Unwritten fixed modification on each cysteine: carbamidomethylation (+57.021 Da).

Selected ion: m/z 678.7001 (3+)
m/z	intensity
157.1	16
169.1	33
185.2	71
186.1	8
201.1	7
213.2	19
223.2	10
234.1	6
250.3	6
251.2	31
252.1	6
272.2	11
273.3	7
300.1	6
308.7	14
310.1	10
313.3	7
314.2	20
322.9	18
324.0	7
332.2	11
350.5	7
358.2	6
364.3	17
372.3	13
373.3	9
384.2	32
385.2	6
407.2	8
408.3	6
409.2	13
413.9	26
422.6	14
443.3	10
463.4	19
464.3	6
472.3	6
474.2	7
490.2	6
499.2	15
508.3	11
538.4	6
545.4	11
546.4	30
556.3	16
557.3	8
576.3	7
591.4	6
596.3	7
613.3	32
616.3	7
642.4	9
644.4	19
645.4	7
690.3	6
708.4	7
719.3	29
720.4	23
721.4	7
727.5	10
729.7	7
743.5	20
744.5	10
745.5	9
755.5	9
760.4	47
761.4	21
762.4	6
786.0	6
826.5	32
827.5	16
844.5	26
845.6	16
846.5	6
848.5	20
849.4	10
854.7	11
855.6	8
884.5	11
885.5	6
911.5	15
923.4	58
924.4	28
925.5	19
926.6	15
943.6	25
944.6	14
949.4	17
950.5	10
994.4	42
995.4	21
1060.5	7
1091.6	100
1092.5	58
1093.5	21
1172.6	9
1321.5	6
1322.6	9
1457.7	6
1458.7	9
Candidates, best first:
* K[Label:13C(6)15N(2)]VTHAVVTVPAYFNDAQR[Label:13C(6)15N(4)] - 99%
Matched intensity: 55% | Cleavages seen: 16 of 17 | Source protein: Endoplasmic reticulum chaperone BiP (HSPA5, P11021) | Position in protein: 164-181 | Taxon: Homo sapiens | Precursor neutral mass: 2033.078 Da
Fragment matches:
mz,ion
157.1,y2++
169.1,b3++
185.2,y1
250.3,y4++
313.3,y2
322.9,b6++
372.3,b7++
384.2,y3
385.2,y3 isotope
463.4,b9-H2O++
472.3,b9++
474.2,b4
499.2,y4
545.4,b5
546.4,y9++
556.3,b11++
613.3,y5
644.4,b6
645.4,b6 isotope
743.5,b7
744.5,b7 isotope
760.4,y6
761.4,y6 isotope
844.5,b8
845.6,b8 isotope
923.4,y7
924.4,y7 isotope
943.6,b9
944.6,b9 isotope
949.4,y17++
994.4,y8
995.4,y8 isotope
1091.6,y9
1092.5,y9 isotope
1172.6,y10-H2O

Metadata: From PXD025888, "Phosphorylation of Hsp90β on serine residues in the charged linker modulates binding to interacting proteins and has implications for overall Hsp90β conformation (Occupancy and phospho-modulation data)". Sample from Homo sapiens. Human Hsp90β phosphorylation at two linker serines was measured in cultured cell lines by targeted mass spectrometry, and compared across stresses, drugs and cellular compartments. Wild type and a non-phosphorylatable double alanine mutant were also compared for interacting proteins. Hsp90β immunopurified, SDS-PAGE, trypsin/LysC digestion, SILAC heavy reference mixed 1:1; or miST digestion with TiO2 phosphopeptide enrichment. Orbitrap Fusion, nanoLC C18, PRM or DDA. Instrument of acquisition: Orbitrap Fusion. MS2 resolution: low (0.5 m/z tolerance).